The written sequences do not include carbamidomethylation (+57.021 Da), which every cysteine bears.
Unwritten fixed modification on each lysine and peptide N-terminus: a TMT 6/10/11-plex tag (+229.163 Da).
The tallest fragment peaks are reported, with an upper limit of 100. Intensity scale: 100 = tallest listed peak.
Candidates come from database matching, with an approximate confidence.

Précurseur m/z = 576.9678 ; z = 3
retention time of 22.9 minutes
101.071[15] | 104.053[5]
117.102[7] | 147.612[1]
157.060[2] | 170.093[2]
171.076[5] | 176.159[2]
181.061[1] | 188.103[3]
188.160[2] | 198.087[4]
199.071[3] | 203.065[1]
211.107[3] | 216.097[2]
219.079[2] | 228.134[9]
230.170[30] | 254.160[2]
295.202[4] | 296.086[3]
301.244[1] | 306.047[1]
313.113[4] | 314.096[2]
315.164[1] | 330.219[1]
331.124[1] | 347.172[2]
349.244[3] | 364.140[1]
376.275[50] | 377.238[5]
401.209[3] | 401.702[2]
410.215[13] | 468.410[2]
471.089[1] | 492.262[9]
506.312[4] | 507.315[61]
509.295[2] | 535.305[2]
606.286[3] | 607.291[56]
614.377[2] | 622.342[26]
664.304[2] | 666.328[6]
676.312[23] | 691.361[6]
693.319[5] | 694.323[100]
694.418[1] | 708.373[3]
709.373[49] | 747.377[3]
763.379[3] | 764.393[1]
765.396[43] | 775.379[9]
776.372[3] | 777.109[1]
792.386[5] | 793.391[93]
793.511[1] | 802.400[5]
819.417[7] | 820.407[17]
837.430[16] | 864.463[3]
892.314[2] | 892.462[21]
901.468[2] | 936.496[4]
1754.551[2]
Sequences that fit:
#1 FDDSVVQSDMK, firm, 99%
Mods: only the fixed ones
Chemical formula: C69[13C]8H123N15[15N]2O25S
Theoretical neutral mass: 1727.8806 Da
Precursor mass error: +0.6 ppm
Cleavages seen: 10 of 10
Source protein: Heat shock cognate 71 kDa protein (HSPA8, O73885)
Organism: Gallus gallus
Precursor neutral mass: 1727.882 Da
Residues the ladder does not order: none
Identified fragments:
101.07: imm Q
104.05: imm M
188.10: internal-QS-CO
198.09: internal-QS-H2O
203.07: internal-DS
216.10: internal-QS
228.13: internal-VQ
230.17: whole tag
254.16: y2^2
313.11: internal-QSD-H2O
315.16: internal-VQS
331.12: internal-QSD
349.24: a1
376.28: y1
377.24: b1
410.22: y5-H2O^2
492.26: b2
507.32: y2
607.29: b3
622.34: y3
666.33: a4
676.31: b4-H2O
691.36: y4-H2O
694.32: b4
709.37: y4
765.40: a5
775.38: b5-H2O
793.39: b5
819.42: y5-H2O
820.41: y5-NH3
837.43: y5
864.46: a6
892.46: b6
936.50: y6

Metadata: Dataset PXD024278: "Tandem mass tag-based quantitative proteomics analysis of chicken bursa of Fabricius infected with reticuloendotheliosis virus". Sample: Gallus gallus. Bursa ground in liquid nitrogen, TCA/acetone precipitation, SDS lysis, trypsin digestion, TMT labelling and pooling, high-pH reversed-phase fractionation into 6 fractions; nanoLC (EASY-nLC 1000) Q Exactive Plus DDA. Digested with trypsin. Which instrument and fragmentation? Q Exactive Plus and HCD.